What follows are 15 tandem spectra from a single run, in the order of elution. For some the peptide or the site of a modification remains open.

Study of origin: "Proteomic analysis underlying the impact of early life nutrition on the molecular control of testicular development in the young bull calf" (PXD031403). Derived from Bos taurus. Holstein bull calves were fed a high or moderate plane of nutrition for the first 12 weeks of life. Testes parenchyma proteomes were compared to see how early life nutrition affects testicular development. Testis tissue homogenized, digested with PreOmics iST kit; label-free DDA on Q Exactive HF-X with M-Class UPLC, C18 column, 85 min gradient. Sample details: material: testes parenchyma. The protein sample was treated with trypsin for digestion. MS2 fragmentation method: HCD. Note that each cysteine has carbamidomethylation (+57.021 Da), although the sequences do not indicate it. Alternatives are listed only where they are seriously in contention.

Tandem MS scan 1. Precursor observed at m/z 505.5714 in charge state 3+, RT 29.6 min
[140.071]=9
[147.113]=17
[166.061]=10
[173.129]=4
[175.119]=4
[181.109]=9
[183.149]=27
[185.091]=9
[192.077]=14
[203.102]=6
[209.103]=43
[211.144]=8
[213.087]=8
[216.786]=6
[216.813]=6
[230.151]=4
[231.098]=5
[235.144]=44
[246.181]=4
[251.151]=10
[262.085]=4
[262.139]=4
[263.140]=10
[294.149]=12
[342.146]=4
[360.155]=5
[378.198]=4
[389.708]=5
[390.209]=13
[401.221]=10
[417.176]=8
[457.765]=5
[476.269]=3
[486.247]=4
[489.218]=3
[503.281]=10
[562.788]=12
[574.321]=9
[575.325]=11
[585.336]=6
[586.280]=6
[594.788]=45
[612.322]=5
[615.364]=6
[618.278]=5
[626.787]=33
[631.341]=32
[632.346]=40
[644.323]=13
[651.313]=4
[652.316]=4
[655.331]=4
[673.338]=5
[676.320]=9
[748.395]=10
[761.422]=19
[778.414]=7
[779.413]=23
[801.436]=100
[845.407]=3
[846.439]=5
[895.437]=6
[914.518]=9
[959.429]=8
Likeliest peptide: YVNLREPSM[Oxidation]DM[Oxidation]K (high)
Mass error: +1.2 ppm | Explained intensity: 25%
Interpreted peaks:
- y1 +K, 147.113
- y2 +M[Oxidation], 294.149
- y10 2+, 626.787
- y11 2+ +V, 676.320
- b2 +YV, 263.140
- y2-CH4SO, 230.151
- y10-CH4SO 2+, 594.788
- y10-NH3 2+, 618.278
- y11-CH4SO 2+, 644.323
- b3-NH3, 360.155
- a2, 235.144
Looks chimeric with: ETFGAEQVK (2+), giving b2 231.098, y2 246.181, y4 503.281, y5 574.321, y6 631.341, y7 778.414

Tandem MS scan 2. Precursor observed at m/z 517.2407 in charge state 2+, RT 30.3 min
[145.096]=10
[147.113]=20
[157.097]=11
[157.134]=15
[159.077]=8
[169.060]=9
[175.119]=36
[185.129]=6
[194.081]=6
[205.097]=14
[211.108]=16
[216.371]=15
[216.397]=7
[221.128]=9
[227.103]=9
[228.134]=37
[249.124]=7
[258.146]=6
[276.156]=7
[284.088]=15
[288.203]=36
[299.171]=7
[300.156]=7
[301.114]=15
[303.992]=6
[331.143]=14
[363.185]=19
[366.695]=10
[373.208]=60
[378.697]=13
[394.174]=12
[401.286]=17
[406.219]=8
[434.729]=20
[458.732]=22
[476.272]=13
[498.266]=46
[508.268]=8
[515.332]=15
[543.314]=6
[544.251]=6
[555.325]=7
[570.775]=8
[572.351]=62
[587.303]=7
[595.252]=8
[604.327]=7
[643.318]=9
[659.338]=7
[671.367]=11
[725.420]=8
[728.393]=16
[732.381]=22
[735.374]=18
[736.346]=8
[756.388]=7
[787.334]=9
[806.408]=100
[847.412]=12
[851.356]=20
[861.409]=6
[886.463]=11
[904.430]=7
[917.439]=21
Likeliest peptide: EGDCGNILR (very high)
Mass error: +1.0 ppm | Explained intensity: 25%
Interpreted peaks:
- y1 +R, 175.119
- y2 +L, 288.203
- y3 +I, 401.286
- y4 +N, 515.332
- y5 +G, 572.351
- y6 +C, 732.381
- y6 2+, 366.695
- y7 +D, 847.412
- y8 +G, 904.430
- y5-NH3, 555.325
- b2-H2O, 169.060
- b3-H2O, 284.088
- a2, 159.077
Looks chimeric with: FGTGGAAVPEK (2+), giving y1 147.113, b2 205.097, y2 276.156, y3 373.208, y5 543.314, y7 671.367, y8 728.393, y10 886.463

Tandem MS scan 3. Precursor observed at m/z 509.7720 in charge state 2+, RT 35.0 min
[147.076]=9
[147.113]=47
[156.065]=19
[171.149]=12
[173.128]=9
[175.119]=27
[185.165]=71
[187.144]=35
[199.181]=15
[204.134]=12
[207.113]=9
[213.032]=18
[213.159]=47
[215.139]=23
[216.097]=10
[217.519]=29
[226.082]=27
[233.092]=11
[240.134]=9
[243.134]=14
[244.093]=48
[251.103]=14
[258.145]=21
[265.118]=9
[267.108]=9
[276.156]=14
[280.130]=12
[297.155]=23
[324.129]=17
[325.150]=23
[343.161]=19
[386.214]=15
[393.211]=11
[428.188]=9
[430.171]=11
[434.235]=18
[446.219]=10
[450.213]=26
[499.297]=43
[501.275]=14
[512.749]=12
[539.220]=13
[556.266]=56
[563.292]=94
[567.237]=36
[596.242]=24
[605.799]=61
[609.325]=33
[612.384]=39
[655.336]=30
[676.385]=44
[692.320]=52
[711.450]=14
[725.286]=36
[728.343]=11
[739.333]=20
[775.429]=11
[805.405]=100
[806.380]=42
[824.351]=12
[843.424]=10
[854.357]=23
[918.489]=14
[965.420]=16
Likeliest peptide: ENVILQM[Oxidation]R (very high)
Mass error: +1.7 ppm | Explained intensity: 26%
Interpreted peaks:
- y1 +R, 175.119
- y3 +QM[Oxidation], 450.213
- y4 +L, 563.292
- y5 +I, 676.385
- b2 +EN, 244.093
- b3 +V, 343.161
- y3-CH4SO, 386.214
- y4-CH4SO, 499.297
- y5-CH4SO, 612.384
- y6-CH4SO, 711.450
- b2-H2O, 226.082
- b3-H2O, 325.150
- a2, 216.097

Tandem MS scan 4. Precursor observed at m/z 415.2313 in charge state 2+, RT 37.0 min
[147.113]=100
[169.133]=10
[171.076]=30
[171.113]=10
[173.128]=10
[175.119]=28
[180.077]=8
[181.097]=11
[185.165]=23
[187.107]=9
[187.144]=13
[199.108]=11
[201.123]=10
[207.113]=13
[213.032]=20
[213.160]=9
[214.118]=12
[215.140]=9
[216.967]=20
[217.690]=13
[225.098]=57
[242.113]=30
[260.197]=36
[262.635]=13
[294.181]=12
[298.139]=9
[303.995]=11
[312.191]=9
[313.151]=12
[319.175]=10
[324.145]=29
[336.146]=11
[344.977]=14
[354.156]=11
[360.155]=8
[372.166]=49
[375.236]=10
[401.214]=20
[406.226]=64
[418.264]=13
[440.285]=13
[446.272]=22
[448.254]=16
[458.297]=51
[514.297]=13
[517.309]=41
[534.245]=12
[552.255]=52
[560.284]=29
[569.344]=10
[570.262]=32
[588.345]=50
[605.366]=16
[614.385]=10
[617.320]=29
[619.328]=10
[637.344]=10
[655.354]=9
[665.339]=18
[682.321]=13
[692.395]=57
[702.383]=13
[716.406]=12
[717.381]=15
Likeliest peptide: [Acetyl]-AGAAAASIR (very high)
Mass error: +3.2 ppm | Explained intensity: 23%
Interpreted peaks:
- y1 +R, 175.119
- y3 +SI, 375.236
- y4 +A, 446.272
- y5 +A, 517.309
- y6 +A, 588.345
- y8 +GA, 716.406
- b2 +[Acetyl]-AG, 171.076
- b3 +A, 242.113
- b4 +A, 313.151
- a3, 214.118
- precursor-H2O 2+, 406.226

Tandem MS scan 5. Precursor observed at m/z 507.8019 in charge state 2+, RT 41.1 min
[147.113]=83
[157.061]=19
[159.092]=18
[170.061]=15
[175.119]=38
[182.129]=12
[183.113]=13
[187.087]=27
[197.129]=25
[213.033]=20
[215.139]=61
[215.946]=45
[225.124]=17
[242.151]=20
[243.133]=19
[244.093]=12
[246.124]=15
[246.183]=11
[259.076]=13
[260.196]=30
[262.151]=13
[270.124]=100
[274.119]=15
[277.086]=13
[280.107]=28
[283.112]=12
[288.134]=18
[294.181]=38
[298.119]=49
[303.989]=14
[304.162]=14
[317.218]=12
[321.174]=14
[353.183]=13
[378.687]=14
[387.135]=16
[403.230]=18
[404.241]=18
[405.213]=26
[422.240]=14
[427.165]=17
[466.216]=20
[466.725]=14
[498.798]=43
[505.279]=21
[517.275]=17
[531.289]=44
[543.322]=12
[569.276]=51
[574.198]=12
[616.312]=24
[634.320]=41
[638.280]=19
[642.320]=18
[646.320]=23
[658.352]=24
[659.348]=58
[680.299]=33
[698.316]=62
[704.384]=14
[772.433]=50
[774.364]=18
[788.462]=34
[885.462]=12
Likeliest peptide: QSLQQLAVK (low)
Interpreted peaks:
- y1 +K, 147.113
- y2 +V, 246.183
- y3 +A, 317.218
- precursor-H2O 2+, 498.798

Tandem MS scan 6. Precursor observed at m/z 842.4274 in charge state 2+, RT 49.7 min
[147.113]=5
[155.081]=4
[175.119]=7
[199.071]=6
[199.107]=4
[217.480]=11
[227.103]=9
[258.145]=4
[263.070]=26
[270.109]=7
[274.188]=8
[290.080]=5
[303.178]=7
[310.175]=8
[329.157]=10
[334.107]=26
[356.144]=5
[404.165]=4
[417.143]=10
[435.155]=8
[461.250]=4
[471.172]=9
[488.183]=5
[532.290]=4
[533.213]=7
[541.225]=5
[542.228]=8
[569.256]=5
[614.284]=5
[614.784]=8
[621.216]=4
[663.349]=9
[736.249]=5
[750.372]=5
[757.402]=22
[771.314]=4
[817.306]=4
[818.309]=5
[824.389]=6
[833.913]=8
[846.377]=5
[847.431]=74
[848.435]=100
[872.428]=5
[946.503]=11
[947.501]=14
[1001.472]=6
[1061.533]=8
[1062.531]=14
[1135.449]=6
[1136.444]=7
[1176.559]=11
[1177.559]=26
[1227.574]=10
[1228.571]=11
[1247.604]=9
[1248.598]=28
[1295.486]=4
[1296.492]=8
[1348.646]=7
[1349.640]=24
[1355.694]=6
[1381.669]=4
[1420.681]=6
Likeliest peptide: RGDFPEAAPLTPEQR (low)
Interpreted peaks:
- y1 +R, 175.119
- y2 +Q, 303.178
- y12, 1355.694
- b3 +RGD, 329.157
- b13, 1381.669
- precursor-NH3 2+, 833.913

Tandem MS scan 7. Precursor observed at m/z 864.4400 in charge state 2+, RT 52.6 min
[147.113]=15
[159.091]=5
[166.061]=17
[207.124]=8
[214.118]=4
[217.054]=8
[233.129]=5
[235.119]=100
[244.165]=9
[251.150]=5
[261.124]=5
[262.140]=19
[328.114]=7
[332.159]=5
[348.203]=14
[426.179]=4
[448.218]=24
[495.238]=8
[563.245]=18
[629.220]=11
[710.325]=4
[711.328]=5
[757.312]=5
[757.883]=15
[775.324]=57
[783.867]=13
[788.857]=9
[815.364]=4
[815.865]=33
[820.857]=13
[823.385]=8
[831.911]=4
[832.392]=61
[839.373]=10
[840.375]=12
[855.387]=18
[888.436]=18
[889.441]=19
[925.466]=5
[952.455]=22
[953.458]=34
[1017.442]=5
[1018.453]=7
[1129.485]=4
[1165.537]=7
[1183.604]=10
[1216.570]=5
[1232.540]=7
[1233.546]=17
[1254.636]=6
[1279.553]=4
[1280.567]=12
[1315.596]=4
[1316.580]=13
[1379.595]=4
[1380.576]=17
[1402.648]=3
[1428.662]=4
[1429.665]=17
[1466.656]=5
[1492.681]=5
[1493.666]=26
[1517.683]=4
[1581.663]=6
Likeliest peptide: VNPYAGGDGLQNNLAPK (high)
Mass error: +0.9 ppm | Explained intensity: 8%
Interpreted peaks:
- y1 +K, 147.113
- y2 +P, 244.165
- y12, 1183.604
- y13 +A, 1254.636
- y15 2+ +PY, 757.883
- b2 +VN, 214.118
- b8-NH3, 757.312

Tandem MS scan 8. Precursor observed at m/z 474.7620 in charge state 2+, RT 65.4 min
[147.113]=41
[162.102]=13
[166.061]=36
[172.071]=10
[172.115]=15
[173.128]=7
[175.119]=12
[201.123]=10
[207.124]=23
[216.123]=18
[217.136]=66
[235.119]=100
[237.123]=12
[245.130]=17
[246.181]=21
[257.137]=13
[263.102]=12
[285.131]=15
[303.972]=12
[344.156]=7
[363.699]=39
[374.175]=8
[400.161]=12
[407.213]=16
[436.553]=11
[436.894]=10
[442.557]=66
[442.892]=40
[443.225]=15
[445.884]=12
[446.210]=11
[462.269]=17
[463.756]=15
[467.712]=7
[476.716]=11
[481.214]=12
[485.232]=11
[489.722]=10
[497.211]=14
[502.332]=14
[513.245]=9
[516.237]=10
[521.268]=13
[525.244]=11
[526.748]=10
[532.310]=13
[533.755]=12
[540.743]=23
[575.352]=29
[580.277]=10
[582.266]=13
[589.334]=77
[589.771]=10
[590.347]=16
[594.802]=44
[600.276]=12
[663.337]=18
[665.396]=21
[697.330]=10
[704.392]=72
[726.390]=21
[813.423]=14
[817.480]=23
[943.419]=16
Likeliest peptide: MLELSLSR (very high)
Mass error: -1.6 ppm | Explained intensity: 18%
Interpreted peaks:
- y1 +R, 175.119
- y4 +SLS, 462.269
- y5 +L, 575.352
- y6 +E, 704.392
- y7 +L, 817.480
- b2 +ML, 245.130
- b3 +E, 374.175
- a2, 217.136

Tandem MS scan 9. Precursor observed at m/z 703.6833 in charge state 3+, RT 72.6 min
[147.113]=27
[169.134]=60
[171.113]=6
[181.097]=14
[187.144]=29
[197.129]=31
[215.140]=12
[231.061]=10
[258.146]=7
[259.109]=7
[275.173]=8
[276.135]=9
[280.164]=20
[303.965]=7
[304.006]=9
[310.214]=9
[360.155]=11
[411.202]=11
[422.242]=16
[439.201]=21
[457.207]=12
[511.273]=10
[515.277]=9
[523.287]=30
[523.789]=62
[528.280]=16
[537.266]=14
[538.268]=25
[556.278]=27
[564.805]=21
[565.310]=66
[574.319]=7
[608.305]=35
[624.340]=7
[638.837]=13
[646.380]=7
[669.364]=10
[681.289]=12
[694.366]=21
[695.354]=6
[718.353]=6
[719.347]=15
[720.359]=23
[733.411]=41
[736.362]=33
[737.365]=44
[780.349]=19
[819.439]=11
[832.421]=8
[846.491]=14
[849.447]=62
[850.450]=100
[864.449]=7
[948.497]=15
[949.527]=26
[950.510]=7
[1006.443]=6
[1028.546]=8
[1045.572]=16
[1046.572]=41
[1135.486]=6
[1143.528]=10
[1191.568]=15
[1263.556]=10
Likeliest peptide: DDAEIHVPEEQISGDLITK (very high)
Mass error: +0.3 ppm | Explained intensity: 16%
Interpreted peaks:
- y1 +K, 147.113
- y6, 646.380
- y7 +S, 733.411
- y8 +I, 846.491
- b2 +DD, 231.061
- b6, 681.289
- b7 +V, 780.349
- b8 2+ +P, 439.201
- b9 +E, 1006.443
- b10 +E, 1135.486
- b11 +Q, 1263.556
- y11-NH3 2+, 608.305

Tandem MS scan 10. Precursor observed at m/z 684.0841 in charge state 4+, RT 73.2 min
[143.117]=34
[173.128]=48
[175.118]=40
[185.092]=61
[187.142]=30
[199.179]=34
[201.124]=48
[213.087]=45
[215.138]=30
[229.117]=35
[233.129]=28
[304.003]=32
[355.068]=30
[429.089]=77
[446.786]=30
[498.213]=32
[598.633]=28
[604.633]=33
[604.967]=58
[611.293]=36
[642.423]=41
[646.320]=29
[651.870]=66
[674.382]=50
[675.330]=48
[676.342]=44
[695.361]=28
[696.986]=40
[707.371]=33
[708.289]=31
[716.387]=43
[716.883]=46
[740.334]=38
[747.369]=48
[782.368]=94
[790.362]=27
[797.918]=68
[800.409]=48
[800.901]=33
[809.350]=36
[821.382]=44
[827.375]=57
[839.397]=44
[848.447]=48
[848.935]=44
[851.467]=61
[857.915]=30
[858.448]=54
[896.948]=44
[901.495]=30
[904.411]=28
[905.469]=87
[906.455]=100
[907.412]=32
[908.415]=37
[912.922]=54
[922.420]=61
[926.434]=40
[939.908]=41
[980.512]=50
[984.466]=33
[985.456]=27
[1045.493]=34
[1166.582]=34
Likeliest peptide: DPSEAHALTPDTEPSFHQVVETVAR (high)
Mass error: +1.1 ppm | Explained intensity: 24%
Interpreted peaks:
- y1 +R, 175.118
- y6, 674.382
- y8 +QV, 901.495
- y14 2+, 800.409
- y15 2+ +D, 857.915
- y16 2+ +P, 906.455
- y16 3+, 604.633
- b2 +DP, 213.087
- b7, 708.289
- b8 +L, 821.382
- b9 +T, 922.420
- b9-H2O, 904.411
- a2, 185.092
- y16 3+ isotope, 604.967
Looks chimeric with: HVM[Oxidation]NLESVNTYEGTHDIHALILGR (4+), giving b4 498.213, b5 611.293, y6 642.423, b6 740.334, b8 926.434

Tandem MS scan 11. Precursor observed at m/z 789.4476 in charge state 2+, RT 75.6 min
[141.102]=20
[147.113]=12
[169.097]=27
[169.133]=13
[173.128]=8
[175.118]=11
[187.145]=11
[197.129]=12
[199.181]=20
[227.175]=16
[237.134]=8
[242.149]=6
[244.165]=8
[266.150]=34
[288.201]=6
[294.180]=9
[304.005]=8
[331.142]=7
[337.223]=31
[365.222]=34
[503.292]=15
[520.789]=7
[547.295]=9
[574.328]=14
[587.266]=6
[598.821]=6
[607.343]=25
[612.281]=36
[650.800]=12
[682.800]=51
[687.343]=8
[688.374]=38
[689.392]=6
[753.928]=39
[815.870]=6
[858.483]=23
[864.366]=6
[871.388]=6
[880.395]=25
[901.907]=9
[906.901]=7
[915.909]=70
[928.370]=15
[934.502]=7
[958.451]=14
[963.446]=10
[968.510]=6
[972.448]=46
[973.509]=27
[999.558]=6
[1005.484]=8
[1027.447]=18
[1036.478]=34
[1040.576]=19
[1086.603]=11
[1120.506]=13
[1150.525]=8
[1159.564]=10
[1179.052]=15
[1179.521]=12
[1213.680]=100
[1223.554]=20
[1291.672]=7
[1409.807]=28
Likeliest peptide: APPVPGGLSGGESLLVK (high)
Mass error: -1.1 ppm | Explained intensity: 32%
Interpreted peaks:
- y1 +K, 147.113
- y13, 1213.680
- y13 2+, 607.343
- y15 +PV, 1409.807
- y16 2+ +P, 753.928
- b2 +AP, 169.097
- b3 +P, 266.150
- b4 +V, 365.222
- b8, 689.392
- a2, 141.102
- a4, 337.223
- int PPV, 294.180

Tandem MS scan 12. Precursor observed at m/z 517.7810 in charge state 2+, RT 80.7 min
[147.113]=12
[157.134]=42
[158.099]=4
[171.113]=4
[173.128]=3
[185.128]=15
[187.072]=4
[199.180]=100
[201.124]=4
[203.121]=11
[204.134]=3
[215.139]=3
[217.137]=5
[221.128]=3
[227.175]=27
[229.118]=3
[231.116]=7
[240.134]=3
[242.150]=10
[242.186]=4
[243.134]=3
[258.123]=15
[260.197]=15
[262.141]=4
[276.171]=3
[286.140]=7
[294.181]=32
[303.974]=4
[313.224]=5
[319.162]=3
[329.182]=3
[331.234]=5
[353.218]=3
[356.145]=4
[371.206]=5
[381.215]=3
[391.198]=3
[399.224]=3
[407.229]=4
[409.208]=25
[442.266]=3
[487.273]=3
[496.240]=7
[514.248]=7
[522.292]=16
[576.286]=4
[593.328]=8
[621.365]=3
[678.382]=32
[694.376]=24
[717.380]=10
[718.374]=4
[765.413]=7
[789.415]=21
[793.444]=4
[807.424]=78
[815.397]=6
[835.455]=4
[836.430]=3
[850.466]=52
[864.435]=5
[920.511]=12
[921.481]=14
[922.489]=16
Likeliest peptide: INEAFEALK (high)
Mass error: +2.9 ppm | Explained intensity: 23%
Interpreted peaks:
- y1 +K, 147.113
- y2 +L, 260.197
- y3 +A, 331.234
- y6 +AFE, 678.382
- y7 +E, 807.424
- y2-H2O, 242.186
- y3-H2O, 313.224
- y4-H2O, 442.266
- y7-H2O, 789.415
- a3, 329.182
Looks chimeric with: ALGVTALFDK (2+), giving b2 185.128, b3 242.150, y2 262.141, y3 409.208, y4 522.292, y5 593.328, y6 694.376, y7 793.444, y8 850.466

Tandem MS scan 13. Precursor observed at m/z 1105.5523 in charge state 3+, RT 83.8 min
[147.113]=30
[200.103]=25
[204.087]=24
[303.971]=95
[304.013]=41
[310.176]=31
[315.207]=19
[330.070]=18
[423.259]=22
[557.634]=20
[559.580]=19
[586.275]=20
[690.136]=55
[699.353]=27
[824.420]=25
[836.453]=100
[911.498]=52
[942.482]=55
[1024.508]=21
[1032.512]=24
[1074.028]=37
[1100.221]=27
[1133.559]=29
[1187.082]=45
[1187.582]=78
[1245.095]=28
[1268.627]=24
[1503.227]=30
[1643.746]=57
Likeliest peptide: GAAVGETLKDPEVCTDPVQLTTHAMGVNIYK (high)
Mass error: +0.8 ppm | Explained intensity: 61%
Interpreted peaks:
- y1 +K, 147.113
- y2 +Y, 310.176
- y3 +I, 423.259
- y7, 824.420
- y9 +HA, 1032.512
- y10 +T, 1133.559
- y15 2+, 836.453
- y18 2+ +CTD, 1024.508
- y19 2+ +V, 1074.028
- y21 2+ +PE, 1187.082
- b3 +GAA, 200.103
- b7, 586.275
- b8 +L, 699.353
- b10 +KD, 942.482
- b16, 1643.746
- b29 2+, 1503.227
- y21 2+ isotope, 1187.582

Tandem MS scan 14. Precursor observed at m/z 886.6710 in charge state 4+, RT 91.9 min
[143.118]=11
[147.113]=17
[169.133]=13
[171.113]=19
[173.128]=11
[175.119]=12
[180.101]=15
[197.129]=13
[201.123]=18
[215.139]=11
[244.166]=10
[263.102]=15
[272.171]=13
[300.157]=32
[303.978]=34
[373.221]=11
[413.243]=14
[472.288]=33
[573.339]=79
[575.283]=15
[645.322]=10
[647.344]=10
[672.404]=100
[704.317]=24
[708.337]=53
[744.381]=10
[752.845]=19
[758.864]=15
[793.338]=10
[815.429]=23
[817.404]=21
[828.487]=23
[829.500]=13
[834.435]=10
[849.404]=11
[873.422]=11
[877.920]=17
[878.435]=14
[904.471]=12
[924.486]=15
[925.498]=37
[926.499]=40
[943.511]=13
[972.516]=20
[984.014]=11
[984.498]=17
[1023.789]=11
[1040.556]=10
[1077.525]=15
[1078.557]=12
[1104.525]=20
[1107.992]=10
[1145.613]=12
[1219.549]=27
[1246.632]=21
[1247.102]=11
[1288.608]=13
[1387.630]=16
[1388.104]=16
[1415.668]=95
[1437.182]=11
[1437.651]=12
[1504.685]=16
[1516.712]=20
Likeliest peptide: FDDSSIQLFGSGIQPHHCDLTNMDGVVTVTPR (high)
Mass error: -0.3 ppm | Explained intensity: 30%
Interpreted peaks:
- y1 +R, 175.119
- y2 +P, 272.171
- y3 +T, 373.221
- y4 +V, 472.288
- y5 +T, 573.339
- y6 +V, 672.404
- y8 +GV, 828.487
- y9 +D, 943.511
- y12 2+ +TNM, 645.322
- b2 +FD, 263.102
- b7, 793.338
- y9-H2O, 925.498
- y9-NH3, 926.499

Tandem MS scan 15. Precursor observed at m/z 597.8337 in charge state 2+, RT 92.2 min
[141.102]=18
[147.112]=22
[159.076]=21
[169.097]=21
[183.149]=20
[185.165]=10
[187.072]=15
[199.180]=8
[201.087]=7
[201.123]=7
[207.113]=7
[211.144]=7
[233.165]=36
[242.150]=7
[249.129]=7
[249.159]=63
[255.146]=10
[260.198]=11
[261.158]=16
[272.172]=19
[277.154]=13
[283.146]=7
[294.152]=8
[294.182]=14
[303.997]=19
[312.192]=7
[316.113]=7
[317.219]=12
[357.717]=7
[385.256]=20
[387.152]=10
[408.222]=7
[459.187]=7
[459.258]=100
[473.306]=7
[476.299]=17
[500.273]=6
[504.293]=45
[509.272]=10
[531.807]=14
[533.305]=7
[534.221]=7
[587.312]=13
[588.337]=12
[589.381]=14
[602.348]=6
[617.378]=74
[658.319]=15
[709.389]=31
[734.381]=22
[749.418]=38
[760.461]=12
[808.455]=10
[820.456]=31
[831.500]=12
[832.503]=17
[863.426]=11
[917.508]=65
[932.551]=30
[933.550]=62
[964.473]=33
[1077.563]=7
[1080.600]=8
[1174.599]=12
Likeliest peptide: YLPAFENVLK at M+1 (high)
Explained intensity: 31%
Interpreted peaks:
- y1 +K, 147.112
- y2 +L, 260.198
- y4 +NV, 473.306
- y5 +E, 602.348
- y6 +F, 749.418
- y7 +A, 820.456
- y8 +P, 917.508
- y8 2+, 459.258
- b2 +YL, 277.154
- a2, 249.159
- int PAFENV, 658.319
Looks chimeric with: DAEAFYASEVLSTNFK (3+), giving b2 187.072, y2 294.182, b3 316.113, b4 387.152, y3 408.222, y4 509.272, b5 534.221, y6 709.389, y7 808.455